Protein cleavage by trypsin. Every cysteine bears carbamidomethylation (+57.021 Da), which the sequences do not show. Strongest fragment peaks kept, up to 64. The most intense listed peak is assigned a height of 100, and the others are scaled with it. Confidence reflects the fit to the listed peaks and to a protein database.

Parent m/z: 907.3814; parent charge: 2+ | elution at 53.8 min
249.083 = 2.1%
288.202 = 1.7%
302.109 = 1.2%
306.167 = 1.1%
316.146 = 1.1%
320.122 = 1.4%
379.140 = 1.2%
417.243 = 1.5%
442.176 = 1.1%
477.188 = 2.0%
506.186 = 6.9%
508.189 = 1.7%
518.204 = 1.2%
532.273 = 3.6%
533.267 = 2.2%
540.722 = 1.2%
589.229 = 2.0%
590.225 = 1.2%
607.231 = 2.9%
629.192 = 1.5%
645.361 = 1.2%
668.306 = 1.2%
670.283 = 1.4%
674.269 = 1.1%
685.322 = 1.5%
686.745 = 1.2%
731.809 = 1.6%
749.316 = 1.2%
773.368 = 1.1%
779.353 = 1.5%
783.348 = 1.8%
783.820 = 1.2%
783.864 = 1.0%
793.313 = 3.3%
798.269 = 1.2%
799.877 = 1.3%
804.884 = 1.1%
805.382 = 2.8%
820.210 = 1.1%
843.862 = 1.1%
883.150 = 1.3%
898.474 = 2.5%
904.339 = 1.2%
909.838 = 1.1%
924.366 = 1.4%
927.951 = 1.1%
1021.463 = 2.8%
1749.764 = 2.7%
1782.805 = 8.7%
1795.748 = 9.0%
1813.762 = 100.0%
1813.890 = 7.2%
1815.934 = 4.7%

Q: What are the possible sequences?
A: M(ox)TAGETWESCLDEIR [almost certain, 99%]

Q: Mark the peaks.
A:
1813.762 → precursor
506.186 → b5
532.273 → y4
793.313 → b7
607.231 → b6
805.382 → y6
1021.463 → y8
589.229 → b6-H2O
783.348 → y13^2
288.202 → y2
417.243 → y3
320.122 → b3
645.361 → y5
904.339 → b8-H2O

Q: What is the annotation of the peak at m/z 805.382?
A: The m/z 805.382 peak is y6, meaning the last 6 residues (CLDEIR), charge 1+.

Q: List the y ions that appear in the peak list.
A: y2, y3, y4, y5, y6, y8 and y13.

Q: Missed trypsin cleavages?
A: There are none.